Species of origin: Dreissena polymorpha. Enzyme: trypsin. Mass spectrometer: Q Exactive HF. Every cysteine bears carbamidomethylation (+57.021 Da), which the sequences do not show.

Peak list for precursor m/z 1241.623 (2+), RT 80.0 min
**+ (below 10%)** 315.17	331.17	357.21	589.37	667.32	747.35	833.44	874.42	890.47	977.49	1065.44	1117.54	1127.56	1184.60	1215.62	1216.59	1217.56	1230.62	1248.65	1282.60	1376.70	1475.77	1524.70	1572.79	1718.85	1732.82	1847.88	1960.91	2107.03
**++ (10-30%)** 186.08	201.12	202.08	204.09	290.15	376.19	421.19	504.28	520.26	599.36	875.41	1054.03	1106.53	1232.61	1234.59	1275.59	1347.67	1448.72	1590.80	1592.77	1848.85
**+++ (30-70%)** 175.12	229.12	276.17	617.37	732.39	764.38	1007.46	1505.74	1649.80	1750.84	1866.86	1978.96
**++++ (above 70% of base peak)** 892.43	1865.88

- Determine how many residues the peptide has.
  22 residues in total.

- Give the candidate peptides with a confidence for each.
  DLFKLDTGSGTLQVDQPFVMDR, firm

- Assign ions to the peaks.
  175.12 → y(1)
290.15 → y(2)
421.19 → y(3)
520.26 → y(4)
667.32 → y(5)
764.38 → y(6)
892.43 → y(7)
1007.46 → y(8)
1106.53 → y(9)
1234.59 → y(10)
1347.67 → y(11)
1448.72 → y(12)
1505.74 → y(13)
1592.77 → y(14)
1649.80 → y(15)
1750.84 → y(16)
1865.88 → y(17)
1978.96 → y(18)
2107.03 → y(19)
1054.03 → y(19)(2+)
1127.56 → y(20)(2+)
229.12 → b(2)
376.19 → b(3)
504.28 → b(4)
617.37 → b(5)
732.39 → b(6)
833.44 → b(7)
890.47 → b(8)
977.49 → b(9)
1248.65 → b(12)
1376.70 → b(13)
1475.77 → b(14)
1590.80 → b(15)
1718.85 → b(16)
747.35 → y(6)-NH3
874.42 → y(7)-H2O
875.41 → y(7)-NH3
1217.56 → y(10)-NH3
1732.82 → y(16)-H2O
1848.85 → y(17)-NH3
599.36 → b(5)-H2O
1572.79 → b(15)-H2O
201.12 → a(2)
589.37 → a(5)
1232.61 → p-H2O(2+)
202.08 → internal-GSG
276.17 → internal-FK
357.21 → internal-KLD